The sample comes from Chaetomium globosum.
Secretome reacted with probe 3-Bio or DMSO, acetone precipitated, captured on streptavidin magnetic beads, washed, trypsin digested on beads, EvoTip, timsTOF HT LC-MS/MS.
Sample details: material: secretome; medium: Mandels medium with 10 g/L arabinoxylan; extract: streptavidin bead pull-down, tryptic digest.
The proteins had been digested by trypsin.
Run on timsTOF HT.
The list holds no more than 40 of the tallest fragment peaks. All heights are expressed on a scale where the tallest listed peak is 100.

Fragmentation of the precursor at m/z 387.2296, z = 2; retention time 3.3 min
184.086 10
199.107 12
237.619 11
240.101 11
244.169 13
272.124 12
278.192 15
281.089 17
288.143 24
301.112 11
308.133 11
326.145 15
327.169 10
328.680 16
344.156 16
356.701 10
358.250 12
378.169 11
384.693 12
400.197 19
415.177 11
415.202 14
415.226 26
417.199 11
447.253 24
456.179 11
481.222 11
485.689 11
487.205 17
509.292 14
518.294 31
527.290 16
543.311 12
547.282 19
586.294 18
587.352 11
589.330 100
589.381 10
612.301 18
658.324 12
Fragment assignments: y4 at 447.253 | y5 at 518.294 | y6 at 589.330 | internal-AASN at 344.156
Putative peptide: ALAASNVK (75%)